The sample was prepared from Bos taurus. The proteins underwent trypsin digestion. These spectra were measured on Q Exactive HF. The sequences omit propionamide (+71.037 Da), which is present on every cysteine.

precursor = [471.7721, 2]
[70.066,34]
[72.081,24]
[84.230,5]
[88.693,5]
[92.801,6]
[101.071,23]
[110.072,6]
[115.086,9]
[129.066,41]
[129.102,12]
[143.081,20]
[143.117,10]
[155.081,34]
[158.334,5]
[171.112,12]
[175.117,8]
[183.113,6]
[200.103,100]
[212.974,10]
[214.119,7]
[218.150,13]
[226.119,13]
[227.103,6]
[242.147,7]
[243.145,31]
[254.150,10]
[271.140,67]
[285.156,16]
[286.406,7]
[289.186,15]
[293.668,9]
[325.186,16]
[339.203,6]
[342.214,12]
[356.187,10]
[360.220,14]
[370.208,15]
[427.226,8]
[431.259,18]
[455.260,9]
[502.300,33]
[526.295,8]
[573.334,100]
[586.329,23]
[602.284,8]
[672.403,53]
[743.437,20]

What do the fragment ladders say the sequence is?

The precursor at m/z 471.7721, charge 2+, has a neutral mass of 941.530 Da.

The y ions, taken from the C-terminus, build up from water plus a proton (19.018):
y2 218.150: +199.132 = a gap (could be A + K, in either order)
y3 289.186: +71.036 = A
y4 360.220: +71.034 = A
y5 431.259: +71.039 = A
y6 502.300: +71.041 = A
y7 573.334: +71.034 = A
y8 672.403: +99.069 = V
y9 743.437: +71.034 = A
From the last y ion to the intact peptide (MH+): 199.10 = a gap (could be A + Q, in either order)

b series, read from the N-terminus, beginning at a proton (1.007):
b? 129.066: +128.059 = a gap (could be Q, or A + G, in either order)
b? 200.103: +71.037 = A
b? 271.140: +71.037 = A
b? 370.208: +99.068 = V

The steps fix [128.059]AAVAAAAA[199.132], where a mass stands for residues that they leave open.

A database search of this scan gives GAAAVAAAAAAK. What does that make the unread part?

128.059 Da is GA, whose residues add up to 128.059.
199.132 Da is AK, whose residues add up to 199.132.
Whole peptide: calculated 941.529 Da, measured 941.530.

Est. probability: 0.99
Marked peaks: 573.334 [y7]; 200.103 [b3]; 271.140 [b4]; 672.403 [y8]; 129.066 [b2]; 502.300 [y6]; 243.145 [a4]; 72.081 [immonium V]; 101.071 [a2]; 743.437 [y9]; 143.081 [int AA]; 431.259 [y5]; 285.156 [int AAAA]; 370.208 [b5]; 289.186 [y3]; 360.220 [y4]; 218.150 [y2]; 129.102 [y1-H2O]; 171.112 [int AV]; 342.214 [y4-H2O]; 143.117 [int AV-CO]; 115.086 [int AA-CO]; 214.119 [int AAA]